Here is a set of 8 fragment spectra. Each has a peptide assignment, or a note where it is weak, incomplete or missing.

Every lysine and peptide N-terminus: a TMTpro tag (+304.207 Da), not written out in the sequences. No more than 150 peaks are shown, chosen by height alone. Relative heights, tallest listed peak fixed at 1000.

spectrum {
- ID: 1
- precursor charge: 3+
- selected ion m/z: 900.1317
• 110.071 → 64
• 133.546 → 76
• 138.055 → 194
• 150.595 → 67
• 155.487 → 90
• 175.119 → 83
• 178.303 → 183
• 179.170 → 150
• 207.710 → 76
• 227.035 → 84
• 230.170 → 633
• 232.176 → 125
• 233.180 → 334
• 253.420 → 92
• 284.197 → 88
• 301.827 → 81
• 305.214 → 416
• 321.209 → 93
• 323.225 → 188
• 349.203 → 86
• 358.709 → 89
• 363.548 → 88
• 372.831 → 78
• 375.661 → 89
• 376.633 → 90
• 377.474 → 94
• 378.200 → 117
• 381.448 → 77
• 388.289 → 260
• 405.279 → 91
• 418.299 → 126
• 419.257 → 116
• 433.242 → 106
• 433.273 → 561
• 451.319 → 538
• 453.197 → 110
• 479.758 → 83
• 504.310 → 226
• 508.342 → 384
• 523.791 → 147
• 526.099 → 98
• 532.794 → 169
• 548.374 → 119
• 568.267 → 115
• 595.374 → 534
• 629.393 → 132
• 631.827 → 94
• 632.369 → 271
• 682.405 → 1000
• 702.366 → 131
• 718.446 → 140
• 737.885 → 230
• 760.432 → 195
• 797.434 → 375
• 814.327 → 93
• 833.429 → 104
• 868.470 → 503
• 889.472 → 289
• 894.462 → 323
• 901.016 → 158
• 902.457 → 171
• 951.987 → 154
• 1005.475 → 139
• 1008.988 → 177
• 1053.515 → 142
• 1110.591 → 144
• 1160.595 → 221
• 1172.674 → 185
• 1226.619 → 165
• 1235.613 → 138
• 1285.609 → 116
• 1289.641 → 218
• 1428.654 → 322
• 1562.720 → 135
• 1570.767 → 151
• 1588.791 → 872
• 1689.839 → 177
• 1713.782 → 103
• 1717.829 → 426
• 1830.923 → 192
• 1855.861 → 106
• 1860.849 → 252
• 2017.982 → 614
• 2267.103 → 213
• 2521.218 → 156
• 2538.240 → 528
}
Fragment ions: no assignments
Hits: unknown

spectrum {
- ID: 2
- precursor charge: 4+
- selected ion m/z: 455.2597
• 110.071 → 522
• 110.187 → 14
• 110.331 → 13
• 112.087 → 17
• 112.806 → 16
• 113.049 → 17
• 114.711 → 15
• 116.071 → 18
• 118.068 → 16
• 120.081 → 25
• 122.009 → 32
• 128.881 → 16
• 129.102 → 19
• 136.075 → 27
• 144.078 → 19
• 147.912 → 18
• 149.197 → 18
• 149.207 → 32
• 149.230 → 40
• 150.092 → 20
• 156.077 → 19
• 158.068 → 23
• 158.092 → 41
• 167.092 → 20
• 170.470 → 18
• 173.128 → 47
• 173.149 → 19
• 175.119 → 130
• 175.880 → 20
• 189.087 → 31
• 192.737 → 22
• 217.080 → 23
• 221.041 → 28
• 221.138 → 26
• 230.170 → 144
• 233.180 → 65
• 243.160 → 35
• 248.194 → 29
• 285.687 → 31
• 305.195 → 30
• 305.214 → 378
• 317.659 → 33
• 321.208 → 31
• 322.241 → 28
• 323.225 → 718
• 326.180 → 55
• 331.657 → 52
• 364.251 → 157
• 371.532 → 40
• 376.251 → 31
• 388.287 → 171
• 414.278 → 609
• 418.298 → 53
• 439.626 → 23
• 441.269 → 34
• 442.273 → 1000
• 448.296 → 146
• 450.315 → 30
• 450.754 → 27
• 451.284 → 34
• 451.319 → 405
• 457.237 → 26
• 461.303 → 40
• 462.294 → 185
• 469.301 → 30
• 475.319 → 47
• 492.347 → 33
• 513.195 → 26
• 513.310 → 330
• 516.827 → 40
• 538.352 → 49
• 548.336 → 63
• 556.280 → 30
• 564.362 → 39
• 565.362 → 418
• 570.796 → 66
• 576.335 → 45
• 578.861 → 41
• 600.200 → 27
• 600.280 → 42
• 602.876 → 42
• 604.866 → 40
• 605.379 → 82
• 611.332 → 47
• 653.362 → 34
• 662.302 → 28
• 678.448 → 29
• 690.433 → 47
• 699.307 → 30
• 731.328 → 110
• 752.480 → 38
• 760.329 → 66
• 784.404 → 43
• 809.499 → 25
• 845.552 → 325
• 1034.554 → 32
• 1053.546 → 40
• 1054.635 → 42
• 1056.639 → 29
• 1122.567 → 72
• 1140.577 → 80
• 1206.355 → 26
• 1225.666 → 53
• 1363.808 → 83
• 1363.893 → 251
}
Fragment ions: no assignments
Hits: unidentified

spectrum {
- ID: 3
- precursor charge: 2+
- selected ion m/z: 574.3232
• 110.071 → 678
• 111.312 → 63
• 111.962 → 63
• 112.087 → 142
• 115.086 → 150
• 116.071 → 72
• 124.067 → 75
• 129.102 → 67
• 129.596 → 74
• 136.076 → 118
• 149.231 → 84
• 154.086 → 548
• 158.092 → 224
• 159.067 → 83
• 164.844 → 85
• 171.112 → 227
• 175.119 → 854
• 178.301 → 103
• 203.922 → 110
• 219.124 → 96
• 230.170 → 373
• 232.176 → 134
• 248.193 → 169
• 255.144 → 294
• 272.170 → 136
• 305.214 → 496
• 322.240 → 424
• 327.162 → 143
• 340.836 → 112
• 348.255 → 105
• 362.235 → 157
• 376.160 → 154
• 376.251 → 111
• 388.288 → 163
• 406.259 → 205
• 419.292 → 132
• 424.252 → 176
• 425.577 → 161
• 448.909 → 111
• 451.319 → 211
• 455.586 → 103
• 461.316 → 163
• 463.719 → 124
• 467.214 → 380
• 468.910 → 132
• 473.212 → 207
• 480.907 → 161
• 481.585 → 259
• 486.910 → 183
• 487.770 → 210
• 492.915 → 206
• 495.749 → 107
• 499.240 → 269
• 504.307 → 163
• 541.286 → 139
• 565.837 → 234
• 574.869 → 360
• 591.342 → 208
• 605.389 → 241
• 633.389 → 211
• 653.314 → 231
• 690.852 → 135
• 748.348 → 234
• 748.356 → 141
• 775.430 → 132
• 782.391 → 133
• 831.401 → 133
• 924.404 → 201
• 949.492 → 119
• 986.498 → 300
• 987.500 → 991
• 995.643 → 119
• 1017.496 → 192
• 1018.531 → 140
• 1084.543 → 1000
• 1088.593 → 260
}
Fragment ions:
y1 +R 175.12
y2 +P 272.17
b1 +A 376.25
b2 +Q 504.31
b3 +S 591.34
b5 +PS 775.43
y1-NH3 158.09
y2-NH3 255.14
a1 348.26
immonium R-NH3 112.09
tag ion 305.21
Hits:
- AQSPSTPR (confidence 75%)

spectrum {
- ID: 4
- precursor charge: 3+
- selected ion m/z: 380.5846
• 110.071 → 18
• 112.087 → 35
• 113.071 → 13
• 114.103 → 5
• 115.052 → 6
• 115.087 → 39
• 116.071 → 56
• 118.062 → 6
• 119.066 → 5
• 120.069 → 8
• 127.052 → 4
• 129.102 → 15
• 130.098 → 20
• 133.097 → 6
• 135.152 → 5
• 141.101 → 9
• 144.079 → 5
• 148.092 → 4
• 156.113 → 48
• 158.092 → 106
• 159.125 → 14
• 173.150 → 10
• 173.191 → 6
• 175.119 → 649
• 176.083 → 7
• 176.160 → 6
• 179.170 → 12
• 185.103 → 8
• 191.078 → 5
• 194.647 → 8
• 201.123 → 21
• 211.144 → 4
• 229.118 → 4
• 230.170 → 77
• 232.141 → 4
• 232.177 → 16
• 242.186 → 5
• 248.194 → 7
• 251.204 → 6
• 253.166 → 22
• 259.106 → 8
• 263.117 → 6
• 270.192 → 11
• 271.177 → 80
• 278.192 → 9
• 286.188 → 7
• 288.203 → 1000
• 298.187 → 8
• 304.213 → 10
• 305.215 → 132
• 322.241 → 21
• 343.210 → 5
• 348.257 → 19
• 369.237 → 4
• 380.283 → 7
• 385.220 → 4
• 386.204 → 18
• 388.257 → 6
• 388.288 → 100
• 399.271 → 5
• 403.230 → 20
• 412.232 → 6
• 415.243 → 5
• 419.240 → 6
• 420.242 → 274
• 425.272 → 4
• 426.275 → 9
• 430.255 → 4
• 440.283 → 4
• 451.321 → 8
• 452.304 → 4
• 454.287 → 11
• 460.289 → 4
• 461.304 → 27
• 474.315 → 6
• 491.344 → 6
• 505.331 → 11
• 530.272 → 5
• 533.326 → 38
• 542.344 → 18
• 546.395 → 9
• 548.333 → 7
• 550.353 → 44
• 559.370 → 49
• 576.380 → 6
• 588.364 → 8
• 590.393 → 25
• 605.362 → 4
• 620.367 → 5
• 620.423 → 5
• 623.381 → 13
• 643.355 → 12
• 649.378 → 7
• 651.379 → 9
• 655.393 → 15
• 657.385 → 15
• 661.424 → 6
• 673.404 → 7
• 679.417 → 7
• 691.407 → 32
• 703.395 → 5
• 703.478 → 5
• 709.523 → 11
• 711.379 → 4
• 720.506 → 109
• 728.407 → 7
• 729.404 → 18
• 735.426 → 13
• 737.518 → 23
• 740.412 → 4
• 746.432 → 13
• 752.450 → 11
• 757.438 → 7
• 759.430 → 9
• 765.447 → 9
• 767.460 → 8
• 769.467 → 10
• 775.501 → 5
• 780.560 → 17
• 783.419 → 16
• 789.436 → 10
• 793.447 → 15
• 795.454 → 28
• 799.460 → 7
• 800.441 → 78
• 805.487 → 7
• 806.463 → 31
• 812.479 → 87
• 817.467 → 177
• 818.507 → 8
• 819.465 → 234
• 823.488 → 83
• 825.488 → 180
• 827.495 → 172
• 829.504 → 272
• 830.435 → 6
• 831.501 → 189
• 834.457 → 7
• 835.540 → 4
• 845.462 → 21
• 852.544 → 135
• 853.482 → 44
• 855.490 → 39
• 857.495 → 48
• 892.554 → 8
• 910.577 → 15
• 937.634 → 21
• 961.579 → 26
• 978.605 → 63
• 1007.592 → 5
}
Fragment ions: no assignments
Hits: unknown

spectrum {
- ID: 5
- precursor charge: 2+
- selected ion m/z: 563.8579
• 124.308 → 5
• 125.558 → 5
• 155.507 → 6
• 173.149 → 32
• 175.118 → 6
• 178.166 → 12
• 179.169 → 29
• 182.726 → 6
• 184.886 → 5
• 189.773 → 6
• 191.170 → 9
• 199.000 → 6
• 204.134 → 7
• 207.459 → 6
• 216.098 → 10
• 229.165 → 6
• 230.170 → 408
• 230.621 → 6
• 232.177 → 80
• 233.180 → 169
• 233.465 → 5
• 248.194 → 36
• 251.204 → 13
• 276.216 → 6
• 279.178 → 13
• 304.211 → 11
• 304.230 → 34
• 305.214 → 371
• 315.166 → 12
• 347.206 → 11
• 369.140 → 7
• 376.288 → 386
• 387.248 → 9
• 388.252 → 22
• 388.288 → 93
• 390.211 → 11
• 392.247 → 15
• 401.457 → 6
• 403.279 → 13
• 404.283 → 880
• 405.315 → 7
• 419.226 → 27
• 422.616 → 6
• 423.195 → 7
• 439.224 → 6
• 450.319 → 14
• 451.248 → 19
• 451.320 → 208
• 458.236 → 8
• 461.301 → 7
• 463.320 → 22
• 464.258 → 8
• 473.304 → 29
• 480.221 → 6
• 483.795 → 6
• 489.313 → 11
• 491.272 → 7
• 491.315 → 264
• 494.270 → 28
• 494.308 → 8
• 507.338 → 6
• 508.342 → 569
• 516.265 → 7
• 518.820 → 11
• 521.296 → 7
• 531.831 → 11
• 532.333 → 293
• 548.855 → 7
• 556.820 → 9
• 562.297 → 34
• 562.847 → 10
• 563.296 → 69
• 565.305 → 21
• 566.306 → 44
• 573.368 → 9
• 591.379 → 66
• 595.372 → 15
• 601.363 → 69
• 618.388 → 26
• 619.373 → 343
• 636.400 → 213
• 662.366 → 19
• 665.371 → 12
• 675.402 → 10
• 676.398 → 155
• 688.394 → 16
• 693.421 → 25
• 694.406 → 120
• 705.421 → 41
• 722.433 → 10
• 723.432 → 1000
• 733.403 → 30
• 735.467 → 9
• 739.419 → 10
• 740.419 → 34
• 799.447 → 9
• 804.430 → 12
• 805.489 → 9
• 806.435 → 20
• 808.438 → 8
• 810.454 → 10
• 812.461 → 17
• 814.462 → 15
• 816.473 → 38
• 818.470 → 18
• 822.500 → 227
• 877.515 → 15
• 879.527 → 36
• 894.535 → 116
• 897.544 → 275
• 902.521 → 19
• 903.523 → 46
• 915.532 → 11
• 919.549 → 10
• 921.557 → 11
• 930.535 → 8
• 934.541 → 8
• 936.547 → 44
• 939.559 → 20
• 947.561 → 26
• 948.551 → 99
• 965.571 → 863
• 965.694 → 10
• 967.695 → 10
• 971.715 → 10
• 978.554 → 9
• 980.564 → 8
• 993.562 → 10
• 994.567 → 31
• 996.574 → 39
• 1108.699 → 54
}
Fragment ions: no assignments
Hits: no peptide assigned

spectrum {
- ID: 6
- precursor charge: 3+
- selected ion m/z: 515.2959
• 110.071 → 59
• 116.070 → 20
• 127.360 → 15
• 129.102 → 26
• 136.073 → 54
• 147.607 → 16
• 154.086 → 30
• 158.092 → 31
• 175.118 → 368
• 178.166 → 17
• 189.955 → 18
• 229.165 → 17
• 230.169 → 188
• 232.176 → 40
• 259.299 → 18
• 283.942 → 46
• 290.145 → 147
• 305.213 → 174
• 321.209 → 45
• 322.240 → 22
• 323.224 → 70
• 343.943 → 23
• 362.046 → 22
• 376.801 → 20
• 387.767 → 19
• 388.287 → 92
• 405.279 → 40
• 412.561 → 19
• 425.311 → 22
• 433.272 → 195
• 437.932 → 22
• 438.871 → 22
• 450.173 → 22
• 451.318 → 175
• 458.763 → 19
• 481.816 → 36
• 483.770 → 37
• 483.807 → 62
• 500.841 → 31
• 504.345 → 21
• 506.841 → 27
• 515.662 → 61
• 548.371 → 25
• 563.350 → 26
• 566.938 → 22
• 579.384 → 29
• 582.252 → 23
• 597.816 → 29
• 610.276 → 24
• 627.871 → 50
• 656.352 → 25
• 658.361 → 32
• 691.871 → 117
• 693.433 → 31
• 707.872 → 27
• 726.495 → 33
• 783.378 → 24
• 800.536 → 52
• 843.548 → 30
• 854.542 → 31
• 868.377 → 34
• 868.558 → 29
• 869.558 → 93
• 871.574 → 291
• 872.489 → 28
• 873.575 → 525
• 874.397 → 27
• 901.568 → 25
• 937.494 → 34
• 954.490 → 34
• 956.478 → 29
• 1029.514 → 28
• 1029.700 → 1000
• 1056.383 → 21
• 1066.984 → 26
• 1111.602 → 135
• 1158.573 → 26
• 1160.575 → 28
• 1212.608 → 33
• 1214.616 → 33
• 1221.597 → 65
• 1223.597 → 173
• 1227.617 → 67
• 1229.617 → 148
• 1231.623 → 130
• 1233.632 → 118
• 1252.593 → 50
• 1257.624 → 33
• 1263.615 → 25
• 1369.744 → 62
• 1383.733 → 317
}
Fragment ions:
y1 +R 175.12
y2 +D 290.15
y4 +YE 582.25
y6 +PK 1111.60
b1 +Q 433.27
b3^2+ +PK 481.82
b4^2+ +Y 563.35
b5^2+ +E 627.87
b6 +D 1369.74
y1-NH3 158.09
a1 405.28
immonium Y 136.07
tag ion 305.21
Hits:
- QPKYEDR (confidence 60%)

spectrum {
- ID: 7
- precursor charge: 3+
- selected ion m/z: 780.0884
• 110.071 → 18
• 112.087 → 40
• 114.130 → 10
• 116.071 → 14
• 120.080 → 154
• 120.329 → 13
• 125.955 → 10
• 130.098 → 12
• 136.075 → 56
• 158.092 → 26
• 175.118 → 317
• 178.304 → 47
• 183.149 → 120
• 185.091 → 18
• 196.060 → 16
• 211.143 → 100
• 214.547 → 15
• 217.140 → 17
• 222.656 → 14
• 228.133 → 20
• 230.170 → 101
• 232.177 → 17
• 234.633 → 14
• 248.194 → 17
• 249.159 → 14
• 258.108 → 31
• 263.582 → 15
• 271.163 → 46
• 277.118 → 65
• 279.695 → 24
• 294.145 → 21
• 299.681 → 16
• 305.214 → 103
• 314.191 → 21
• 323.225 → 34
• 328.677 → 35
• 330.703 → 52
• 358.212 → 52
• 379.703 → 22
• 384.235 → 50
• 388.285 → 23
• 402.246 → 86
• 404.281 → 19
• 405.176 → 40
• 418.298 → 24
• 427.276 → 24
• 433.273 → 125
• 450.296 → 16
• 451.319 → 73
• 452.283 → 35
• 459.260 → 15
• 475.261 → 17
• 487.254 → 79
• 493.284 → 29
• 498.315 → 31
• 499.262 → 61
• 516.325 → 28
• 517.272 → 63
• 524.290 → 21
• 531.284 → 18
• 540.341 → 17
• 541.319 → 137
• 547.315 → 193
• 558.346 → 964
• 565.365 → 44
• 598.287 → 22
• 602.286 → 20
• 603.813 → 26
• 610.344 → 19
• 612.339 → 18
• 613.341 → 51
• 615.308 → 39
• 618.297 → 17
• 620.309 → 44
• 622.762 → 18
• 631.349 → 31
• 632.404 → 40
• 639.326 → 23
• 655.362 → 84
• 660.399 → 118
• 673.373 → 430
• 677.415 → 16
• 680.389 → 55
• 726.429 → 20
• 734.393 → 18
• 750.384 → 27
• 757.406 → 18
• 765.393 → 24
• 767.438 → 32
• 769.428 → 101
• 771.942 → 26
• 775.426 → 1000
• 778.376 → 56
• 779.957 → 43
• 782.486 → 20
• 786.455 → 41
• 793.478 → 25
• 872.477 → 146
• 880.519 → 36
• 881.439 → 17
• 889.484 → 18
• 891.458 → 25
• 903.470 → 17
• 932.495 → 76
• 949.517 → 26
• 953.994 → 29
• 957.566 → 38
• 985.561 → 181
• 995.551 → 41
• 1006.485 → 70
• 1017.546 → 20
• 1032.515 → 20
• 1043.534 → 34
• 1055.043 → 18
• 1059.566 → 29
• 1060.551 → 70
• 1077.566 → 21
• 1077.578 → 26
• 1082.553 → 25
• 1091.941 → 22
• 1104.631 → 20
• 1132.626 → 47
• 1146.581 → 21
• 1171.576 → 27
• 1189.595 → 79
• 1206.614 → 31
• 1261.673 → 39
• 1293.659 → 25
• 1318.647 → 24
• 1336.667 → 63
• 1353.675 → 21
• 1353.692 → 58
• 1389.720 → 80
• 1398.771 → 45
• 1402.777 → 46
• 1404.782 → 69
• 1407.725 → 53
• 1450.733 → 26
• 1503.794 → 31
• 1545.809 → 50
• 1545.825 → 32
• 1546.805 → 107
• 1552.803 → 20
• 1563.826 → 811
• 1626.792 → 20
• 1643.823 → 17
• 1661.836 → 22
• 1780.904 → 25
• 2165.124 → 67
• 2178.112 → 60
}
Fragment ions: no assignments
Hits: unassigned

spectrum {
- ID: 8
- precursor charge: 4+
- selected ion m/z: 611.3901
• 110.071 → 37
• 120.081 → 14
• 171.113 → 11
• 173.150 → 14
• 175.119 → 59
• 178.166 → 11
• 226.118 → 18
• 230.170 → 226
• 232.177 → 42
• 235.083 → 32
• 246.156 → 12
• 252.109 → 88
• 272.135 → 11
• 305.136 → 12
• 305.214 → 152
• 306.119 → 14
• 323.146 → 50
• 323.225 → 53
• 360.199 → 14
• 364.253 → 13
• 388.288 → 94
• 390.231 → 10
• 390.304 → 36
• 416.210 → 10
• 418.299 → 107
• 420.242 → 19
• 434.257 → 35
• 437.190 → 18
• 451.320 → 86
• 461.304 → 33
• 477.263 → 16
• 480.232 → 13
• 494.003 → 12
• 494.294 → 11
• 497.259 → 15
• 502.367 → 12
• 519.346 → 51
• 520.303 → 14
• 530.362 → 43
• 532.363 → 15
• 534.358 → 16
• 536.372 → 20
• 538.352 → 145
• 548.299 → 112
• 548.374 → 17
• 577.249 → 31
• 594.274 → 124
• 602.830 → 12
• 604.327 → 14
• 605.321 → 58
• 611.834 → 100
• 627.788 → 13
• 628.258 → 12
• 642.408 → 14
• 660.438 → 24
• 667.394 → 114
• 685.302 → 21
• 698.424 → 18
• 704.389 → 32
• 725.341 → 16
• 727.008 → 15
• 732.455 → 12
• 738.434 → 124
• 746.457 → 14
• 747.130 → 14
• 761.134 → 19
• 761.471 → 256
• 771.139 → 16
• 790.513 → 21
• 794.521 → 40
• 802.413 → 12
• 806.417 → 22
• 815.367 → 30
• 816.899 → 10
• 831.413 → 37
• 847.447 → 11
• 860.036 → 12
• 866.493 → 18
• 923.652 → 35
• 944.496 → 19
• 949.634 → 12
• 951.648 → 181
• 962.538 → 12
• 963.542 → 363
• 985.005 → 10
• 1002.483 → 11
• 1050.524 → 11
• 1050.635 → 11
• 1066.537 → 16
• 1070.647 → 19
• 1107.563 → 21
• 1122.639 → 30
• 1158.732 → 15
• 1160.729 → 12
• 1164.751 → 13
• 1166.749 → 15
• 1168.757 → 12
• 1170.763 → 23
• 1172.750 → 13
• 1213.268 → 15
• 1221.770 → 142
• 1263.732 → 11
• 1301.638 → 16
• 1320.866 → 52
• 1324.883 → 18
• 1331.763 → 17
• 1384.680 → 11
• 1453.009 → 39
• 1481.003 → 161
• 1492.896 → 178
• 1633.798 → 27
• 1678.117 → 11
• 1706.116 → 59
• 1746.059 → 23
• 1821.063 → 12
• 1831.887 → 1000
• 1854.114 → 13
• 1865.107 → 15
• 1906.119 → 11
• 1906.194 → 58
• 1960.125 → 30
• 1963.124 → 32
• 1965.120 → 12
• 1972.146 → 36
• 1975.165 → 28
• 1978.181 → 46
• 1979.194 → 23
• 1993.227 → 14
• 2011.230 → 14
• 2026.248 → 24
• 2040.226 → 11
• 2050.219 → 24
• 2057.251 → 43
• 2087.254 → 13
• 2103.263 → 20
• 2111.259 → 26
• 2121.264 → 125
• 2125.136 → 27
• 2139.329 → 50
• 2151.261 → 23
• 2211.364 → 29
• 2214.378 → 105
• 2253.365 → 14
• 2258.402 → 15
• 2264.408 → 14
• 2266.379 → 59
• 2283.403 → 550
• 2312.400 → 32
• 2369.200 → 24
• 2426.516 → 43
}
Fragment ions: no assignments
Hits: no reliable match

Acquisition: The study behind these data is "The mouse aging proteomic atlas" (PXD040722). In terms of species, the sample is from Mus musculus. Enzyme used for proteolysis: trypsin. Acquisition instrument: Orbitrap Fusion Lumos.